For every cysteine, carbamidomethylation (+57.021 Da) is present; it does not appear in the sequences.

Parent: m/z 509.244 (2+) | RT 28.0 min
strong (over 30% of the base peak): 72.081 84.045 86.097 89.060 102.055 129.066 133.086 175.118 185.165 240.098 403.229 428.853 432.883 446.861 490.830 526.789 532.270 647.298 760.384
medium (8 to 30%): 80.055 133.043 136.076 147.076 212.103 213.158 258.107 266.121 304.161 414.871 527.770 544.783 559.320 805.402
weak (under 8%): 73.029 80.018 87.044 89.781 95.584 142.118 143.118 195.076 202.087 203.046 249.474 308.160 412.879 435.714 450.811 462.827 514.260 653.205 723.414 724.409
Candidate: EQLDEVER
Conf.: 99%
Modifications: none | Elemental formula: C41H68N12O18 | Theoretical neutral mass: 1016.4775 Da | Explained intensity: 49% | Cleavages seen: 6 of 7 | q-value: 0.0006 | Stretches of unproven order: E1-Q2
Marked peaks: 72.081 (Imm-V) | 84.045 (Imm-E-H2O) | 86.097 (Imm-L/I) | 102.055 (a1) | 175.118 (y1) | 240.098 (b2-H2O) | 258.107 (b2) | 304.161 (y2) | 403.229 (y3) | 435.714 (y7-H2O++) | 514.260 (y4-H2O) | 532.270 (y4) | 647.298 (y5) | 760.384 (y6)

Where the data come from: Taxonomy: Mus musculus. Experimental condition: medium: heavy lysine (13C6-lysine) diet. Proteins were subjected to digestion with trypsin. Tandem mass spectra were obtained on Q Exactive by means of HCD fragmentation.